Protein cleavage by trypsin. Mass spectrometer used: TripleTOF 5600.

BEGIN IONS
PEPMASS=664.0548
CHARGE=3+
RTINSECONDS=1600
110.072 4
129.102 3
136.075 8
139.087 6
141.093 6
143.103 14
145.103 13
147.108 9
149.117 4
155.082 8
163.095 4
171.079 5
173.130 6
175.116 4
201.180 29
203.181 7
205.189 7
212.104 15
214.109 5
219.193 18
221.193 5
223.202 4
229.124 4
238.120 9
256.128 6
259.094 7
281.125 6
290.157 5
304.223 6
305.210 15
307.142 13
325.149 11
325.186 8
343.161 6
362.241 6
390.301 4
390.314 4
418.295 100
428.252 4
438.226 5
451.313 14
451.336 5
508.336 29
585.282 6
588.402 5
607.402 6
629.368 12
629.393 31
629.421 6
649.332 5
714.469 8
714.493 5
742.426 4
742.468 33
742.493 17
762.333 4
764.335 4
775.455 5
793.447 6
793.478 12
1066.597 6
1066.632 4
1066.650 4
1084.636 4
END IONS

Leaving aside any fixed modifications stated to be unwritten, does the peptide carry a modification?
Yes, report an iTRAQ 8-plex tag on the N-terminus and an iTRAQ 8-plex tag on K14.

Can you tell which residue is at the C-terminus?
That is lysine (K).

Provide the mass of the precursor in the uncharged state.
1989.143 Da, i.e. (m/z − 1.00728) × 3.

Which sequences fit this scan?
[+304.2054]-LPNLPGTSIEGVGK[+304.2054]
Certainty: confident
Alternative assignments: none

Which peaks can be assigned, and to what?
256.128,internal PGT
305.210,whole tag
325.186,internal PNL
343.161,internal PGTS
390.301,a1+
418.295,b1+
451.313,y1+
508.336,y2+
585.282,internal PGTSIE
607.402,y3+
629.393,b3+
742.468,b4+
775.455,y5-H2O+
793.478,y5+
1066.632,b8-H2O+
1084.636,b8+

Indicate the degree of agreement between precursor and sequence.
Calculated m/z: 664.0646; error: -14.8 ppm.